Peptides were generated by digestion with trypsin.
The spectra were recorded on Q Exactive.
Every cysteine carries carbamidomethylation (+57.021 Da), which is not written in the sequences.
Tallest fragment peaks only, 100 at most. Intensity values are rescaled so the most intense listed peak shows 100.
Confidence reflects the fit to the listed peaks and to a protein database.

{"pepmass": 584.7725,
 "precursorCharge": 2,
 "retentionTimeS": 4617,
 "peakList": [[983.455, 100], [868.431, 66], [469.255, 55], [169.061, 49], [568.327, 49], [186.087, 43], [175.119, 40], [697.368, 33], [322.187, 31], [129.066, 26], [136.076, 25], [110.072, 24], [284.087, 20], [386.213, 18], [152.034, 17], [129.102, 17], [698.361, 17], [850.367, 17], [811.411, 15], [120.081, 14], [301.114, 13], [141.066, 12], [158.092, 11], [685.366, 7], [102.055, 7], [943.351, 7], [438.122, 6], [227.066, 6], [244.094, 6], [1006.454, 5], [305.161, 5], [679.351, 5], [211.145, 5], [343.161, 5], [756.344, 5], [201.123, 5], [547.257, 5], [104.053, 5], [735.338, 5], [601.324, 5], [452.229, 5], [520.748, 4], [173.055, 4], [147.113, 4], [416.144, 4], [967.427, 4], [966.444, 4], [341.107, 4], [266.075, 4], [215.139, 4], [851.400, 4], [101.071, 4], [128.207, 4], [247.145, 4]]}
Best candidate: GQDGNEVFFR
Probability correct: 99%
Also possible: none
Mods: none; Formula: C51H73N15O17; Bond coverage: 8 of 9; Observed mass: 1167.530 Da; Order not fixed by the main ion series: G1-Q2
Marked peaks:
101.071 Imm-Q
102.055 Imm-E
120.081 Imm-F
158.092 a2
169.061 b2-NH3
173.055 internal DG
175.119 y1
186.087 b2
244.094 internal QD
247.145 internal VF
284.087 b3-NH3
301.114 b3
305.161 y2-NH3
322.187 y2
341.107 b4-NH3
343.161 internal NEV
416.144 internal DGNE
452.229 y3-NH3
469.255 y3
547.257 y9-H2O(2+)
568.327 y4
679.351 y5-H2O
697.368 y5
811.411 y6
851.400 y7-NH3
868.431 y7
983.455 y8